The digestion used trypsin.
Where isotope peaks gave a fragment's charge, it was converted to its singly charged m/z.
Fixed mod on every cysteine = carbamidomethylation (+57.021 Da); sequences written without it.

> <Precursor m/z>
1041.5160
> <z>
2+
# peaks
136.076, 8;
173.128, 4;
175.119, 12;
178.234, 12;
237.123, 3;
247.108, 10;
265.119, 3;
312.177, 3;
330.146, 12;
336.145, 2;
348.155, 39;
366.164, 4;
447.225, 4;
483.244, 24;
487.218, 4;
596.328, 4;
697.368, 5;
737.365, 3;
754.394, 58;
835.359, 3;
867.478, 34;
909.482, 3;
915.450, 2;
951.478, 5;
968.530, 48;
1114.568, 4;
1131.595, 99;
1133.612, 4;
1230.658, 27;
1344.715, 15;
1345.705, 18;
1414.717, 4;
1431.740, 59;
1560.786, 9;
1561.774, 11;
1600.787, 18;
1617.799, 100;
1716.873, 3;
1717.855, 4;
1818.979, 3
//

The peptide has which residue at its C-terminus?
Arginine [R].

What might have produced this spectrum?
YTTVGESNVYTLGTIGNHR
P(correct): 99%

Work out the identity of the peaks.
mz,ion
175.119,y(1)+
312.177,y(2)+
483.244,y(4)+
596.328,y(5)+
697.368,y(6)+
754.394,y(7)+
867.478,y(8)+
968.530,y(9)+
1131.595,y(10)+
1230.658,y(11)+
1344.715,y(12)+
1431.740,y(13)+
1560.786,y(14)+
1617.799,y(15)+
1716.873,y(16)+
265.119,b(2)+
366.164,b(3)+
737.365,y(7)-NH3+
1114.568,y(10)-NH3+
1414.717,y(13)-NH3+
1600.787,y(15)-NH3+
951.478,y(18)-NH3++
247.108,b(2)-H2O+
348.155,b(3)-H2O+
447.225,b(4)-H2O+
835.359,b(8)-NH3+
237.123,a(2)+
136.076,immonium Y

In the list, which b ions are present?
b2 and b3.